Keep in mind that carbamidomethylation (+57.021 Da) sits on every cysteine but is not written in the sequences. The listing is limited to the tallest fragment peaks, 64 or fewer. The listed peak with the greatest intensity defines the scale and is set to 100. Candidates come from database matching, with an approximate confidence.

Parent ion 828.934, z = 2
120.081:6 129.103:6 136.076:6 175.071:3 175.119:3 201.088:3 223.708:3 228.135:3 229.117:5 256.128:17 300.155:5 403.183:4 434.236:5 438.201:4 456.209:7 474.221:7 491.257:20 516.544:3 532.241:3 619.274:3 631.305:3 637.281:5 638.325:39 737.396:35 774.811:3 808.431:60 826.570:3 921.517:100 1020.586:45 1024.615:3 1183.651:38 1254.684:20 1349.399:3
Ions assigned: y_1 at 175.119, y_4 at 434.236, y_5 at 491.257, y_6 at 638.325, y_7 at 737.396, y_8 at 808.431, y_9 at 921.517, y_10 at 1020.586, y_11 at 1183.651, y_12 at 1254.684, b_2 at 175.071, b_4 at 403.183, b_5 at 474.221, b_6 at 637.281, b_3-H2O at 256.128, b_5-H2O at 456.209, b_6-H2O at 619.274, internal EA at 201.088, internal VE at 229.117, internal VEA at 300.155, immonium F at 120.081, immonium Y at 136.076
Putative IDs:
- SSVEAYVLAVFGGTTR: 99%
Elemental formula: C74H117N19O24
Monoisotopic mass: 1655.8519 Da
Explained intensity: 92%
Cleavages seen: 11 of 15
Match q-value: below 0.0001
Protein: Phosphoglycolate phosphatase (NVIE_025560, A0A060HTQ2)
Position in protein: 82-97
Protein's organism: Nitrososphaera viennensis

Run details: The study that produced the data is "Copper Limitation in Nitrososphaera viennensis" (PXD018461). The specimen is from Nitrososphaera viennensis EN76. Sample details: strain: EN76; material: cells; treatment: copper limitation (TETA chelator); time: 13 days; extract: TRIzol protein extract. The proteins had been digested by trypsin. Note that the instrument was Q Exactive Plus. Peaks come from MaxQuant's processed lists, in which most multiply charged fragments are given as 1+.